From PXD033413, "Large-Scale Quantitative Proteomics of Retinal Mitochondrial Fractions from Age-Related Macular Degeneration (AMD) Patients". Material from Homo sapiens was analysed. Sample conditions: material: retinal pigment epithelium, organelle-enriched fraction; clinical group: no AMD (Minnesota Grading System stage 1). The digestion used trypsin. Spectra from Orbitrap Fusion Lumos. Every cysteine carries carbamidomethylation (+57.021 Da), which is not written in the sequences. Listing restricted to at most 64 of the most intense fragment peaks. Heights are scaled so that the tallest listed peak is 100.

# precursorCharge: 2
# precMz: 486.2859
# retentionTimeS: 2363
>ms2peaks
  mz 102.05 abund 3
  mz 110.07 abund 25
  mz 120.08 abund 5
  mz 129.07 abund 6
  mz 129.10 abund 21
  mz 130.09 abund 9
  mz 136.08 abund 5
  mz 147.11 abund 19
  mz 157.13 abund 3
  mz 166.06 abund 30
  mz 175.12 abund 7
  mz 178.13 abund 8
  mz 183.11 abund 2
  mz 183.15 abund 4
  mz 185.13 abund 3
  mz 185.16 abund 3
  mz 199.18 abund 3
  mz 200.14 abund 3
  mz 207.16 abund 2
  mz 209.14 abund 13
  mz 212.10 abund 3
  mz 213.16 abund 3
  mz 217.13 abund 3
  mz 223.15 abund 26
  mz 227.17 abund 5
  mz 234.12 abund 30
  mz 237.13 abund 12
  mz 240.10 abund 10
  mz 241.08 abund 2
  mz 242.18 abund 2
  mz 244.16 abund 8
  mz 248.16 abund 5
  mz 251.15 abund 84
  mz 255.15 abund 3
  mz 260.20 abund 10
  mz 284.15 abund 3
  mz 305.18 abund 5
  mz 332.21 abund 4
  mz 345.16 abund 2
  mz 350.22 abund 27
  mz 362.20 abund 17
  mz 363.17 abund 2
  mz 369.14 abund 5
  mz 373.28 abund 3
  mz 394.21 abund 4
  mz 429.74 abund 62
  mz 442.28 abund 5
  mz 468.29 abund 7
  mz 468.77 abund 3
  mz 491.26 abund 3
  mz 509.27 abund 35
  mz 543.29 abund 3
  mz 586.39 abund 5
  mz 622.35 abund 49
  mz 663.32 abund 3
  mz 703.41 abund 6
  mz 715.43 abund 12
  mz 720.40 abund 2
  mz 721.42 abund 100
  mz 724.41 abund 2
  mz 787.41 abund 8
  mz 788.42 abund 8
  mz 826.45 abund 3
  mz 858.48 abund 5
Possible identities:
1) LHVIFGGTK, probability 99%
Formula: C46H74N12O11
Bond coverage: 8 of 8
Organism: Homo sapiens
Measured neutral mass: 970.557 Da
Residues the ladder does not order: none
Annotation:
| m/z | ion |
|---|---|
| 110.07 | H immonium |
| 120.08 | F immonium |
| 129.10 | y(1)-H2O |
| 130.09 | y(1)-NH3 |
| 147.11 | y(1) |
| 185.16 | int(VI-CO) |
| 209.14 | int(HV-CO) |
| 213.16 | int(VI) |
| 223.15 | a(2) |
| 237.13 | int(HV) |
| 248.16 | y(2) |
| 251.15 | b(2) |
| 305.18 | y(3) |
| 332.21 | b(3)-H2O |
| 350.22 | b(3) |
| 362.20 | y(4) |
| 363.17 | int(FGGT) |
| 429.74 | y(8)²⁺ |
| 491.26 | y(5)-H2O |
| 509.27 | y(5) |
| 622.35 | y(6) |
| 703.41 | y(7)-H2O |
| 721.42 | y(7) |
| 724.41 | b(7) |
| 858.48 | y(8) |